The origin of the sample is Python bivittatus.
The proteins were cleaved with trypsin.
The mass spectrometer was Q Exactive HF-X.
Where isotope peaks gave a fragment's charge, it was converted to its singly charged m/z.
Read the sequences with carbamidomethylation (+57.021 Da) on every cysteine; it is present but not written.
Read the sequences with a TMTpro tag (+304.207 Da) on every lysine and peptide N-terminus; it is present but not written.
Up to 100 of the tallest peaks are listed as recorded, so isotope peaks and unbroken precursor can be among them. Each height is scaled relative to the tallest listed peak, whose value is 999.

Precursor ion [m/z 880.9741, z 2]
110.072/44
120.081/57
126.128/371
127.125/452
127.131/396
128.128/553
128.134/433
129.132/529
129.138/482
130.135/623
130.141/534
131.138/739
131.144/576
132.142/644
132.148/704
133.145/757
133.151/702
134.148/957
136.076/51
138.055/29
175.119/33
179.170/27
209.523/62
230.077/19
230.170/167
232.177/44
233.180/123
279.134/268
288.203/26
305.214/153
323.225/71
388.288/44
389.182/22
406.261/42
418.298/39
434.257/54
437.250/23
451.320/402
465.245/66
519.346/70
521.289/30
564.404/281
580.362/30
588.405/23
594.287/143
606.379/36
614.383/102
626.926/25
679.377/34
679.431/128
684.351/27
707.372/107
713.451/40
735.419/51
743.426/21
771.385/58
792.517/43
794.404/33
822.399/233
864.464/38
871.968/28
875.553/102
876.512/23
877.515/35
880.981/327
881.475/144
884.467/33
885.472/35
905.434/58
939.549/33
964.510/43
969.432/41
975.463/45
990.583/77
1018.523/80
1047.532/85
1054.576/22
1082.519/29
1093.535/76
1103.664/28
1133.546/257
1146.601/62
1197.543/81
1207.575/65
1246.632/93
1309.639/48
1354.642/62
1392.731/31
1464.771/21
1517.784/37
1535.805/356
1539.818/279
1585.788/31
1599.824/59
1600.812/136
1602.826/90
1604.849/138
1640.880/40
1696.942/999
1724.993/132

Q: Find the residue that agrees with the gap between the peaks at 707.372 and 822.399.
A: Peak-to-peak difference 115.027; matches aspartate (D), residue mass 115.027.

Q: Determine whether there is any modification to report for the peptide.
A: Yes. What should be reported: oxidation on M5.

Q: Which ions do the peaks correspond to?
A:
451.32 → y1
564.40 → y2
679.43 → y3
792.52 → y4
939.55 → y5
1054.58 → y6
465.25 → b1
594.29 → b2
707.37 → b3
822.40 → b4
969.43 → b5
1082.52 → b6
1197.54 → b7
875.55 → y5-CH4SO
990.58 → y6-CH4SO
1103.66 → y7-CH4SO
905.43 → b5-CH4SO
1018.52 → b6-CH4SO
1133.55 → b7-CH4SO
1246.63 → b8-CH4SO
437.25 → a1
679.38 → a3
794.40 → a4
871.97 → precursor-H2O^2
305.21 → intact tag
126.13 → reporter
127.13 → reporter
127.13 → reporter
128.13 → reporter
128.13 → reporter
129.13 → reporter
129.14 → reporter
130.14 → reporter
130.14 → reporter
131.14 → reporter
131.14 → reporter
132.14 → reporter
132.15 → reporter
133.15 → reporter
133.15 → reporter
134.15 → reporter

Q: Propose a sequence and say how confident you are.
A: CEIDM(+15.99)IDIK - 0.99